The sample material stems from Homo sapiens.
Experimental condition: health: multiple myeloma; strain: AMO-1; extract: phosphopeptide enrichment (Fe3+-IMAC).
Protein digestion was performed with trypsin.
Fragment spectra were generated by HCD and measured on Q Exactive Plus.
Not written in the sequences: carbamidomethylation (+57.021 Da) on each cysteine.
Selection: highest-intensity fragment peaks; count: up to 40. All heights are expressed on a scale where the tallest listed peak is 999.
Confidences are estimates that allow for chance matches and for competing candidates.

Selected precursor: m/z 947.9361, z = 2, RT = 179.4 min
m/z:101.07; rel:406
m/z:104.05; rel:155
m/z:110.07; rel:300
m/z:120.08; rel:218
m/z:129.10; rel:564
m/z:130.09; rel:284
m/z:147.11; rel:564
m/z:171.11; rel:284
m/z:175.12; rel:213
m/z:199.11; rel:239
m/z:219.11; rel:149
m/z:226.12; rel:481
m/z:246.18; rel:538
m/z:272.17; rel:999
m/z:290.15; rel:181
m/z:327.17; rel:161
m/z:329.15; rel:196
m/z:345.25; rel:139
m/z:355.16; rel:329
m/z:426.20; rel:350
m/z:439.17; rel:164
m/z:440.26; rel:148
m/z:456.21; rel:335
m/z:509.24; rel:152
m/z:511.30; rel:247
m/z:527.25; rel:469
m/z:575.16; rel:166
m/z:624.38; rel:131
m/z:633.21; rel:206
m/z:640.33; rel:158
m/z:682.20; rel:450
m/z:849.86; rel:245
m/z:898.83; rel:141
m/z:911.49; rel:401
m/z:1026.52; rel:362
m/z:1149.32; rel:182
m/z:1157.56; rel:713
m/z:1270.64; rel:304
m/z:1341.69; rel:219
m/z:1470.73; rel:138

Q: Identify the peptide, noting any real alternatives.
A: TPQEAIMDGTEIAVS[Phospho]PR
Posterior probability: 99%
Next best: none

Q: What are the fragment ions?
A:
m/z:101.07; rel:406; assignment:imm. Q
m/z:104.05; rel:155; assignment:imm. M
m/z:110.07; rel:300; assignment:unassigned
m/z:120.08; rel:218; assignment:unassigned
m/z:129.10; rel:564; assignment:unassigned
m/z:130.09; rel:284; assignment:unassigned
m/z:147.11; rel:564; assignment:unassigned
m/z:171.11; rel:284; assignment:a2
m/z:175.12; rel:213; assignment:y1
m/z:199.11; rel:239; assignment:b2
m/z:219.11; rel:149; assignment:unassigned
m/z:226.12; rel:481; assignment:int. PQ
m/z:246.18; rel:538; assignment:unassigned
m/z:272.17; rel:999; assignment:y2
m/z:290.15; rel:181; assignment:unassigned
m/z:327.17; rel:161; assignment:b3
m/z:329.15; rel:196; assignment:int. QEA
m/z:345.25; rel:139; assignment:unassigned
m/z:355.16; rel:329; assignment:int. PQE
m/z:426.20; rel:350; assignment:int. PQEA
m/z:439.17; rel:164; assignment:y3
m/z:440.26; rel:148; assignment:y4-98
m/z:456.21; rel:335; assignment:b4
m/z:509.24; rel:152; assignment:b5-18
m/z:511.30; rel:247; assignment:y5-98
m/z:527.25; rel:469; assignment:b5
m/z:575.16; rel:166; assignment:unassigned
m/z:624.38; rel:131; assignment:y6-98
m/z:633.21; rel:206; assignment:unassigned
m/z:640.33; rel:158; assignment:b6
m/z:682.20; rel:450; assignment:unassigned
m/z:849.86; rel:245; assignment:unassigned
m/z:898.83; rel:141; assignment:unassigned
m/z:911.49; rel:401; assignment:y9-98
m/z:1026.52; rel:362; assignment:y10-98
m/z:1149.32; rel:182; assignment:unassigned
m/z:1157.56; rel:713; assignment:y11-98
m/z:1270.64; rel:304; assignment:y12-98
m/z:1341.69; rel:219; assignment:y13-98
m/z:1470.73; rel:138; assignment:y14-98